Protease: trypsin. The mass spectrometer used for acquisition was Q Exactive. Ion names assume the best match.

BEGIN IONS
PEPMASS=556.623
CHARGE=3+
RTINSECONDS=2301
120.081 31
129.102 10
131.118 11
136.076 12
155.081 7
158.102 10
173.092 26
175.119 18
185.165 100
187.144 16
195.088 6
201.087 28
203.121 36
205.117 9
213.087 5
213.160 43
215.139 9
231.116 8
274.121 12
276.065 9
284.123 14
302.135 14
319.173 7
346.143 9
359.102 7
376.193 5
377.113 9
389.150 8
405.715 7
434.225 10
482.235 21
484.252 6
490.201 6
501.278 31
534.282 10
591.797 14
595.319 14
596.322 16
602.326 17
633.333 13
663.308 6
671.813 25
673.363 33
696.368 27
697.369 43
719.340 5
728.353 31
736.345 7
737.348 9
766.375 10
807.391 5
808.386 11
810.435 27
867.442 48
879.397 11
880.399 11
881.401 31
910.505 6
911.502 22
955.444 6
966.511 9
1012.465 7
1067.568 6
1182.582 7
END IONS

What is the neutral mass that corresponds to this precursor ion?
The value is 1666.847 Da, the product of (m/z − 1.00728) and 3.

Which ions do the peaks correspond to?
155.08: AT-H2O internal, 173.09: AT internal, 175.12: y(1), 185.17: a(2), 195.09: GH internal, 213.16: b(2), 274.12: LC[Carbamidomethyl] internal, 276.07: C[Carbamidomethyl]D internal, 359.10: C[Carbamidomethyl]DT-H2O internal, 377.11: C[Carbamidomethyl]DT internal, 389.15: LC[Carbamidomethyl]D internal, 405.72: y(8)++, 434.23: y(9)++, 484.25: y(5)-NH3, 501.28: y(5), 534.28: y(11)++, 591.80: y(12)++, 602.33: y(6), 671.81: y(13)++, 673.36: y(7), 728.35: y(14)++, 867.44: y(9), 966.51: y(10), 1067.57: y(11), 1182.58: y(12)

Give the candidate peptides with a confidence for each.
- LVLC[Carbamidomethyl]DTVGHATPAGTR (99%)
Apparently also in the isolation window: MVDMGSLGSGR, charge 2, m/z 555.26; its peaks: 231.12: b(2), 319.17: y(3), 346.14: b(3), 376.19: y(4), 633.33: y(7), 879.40: y(9)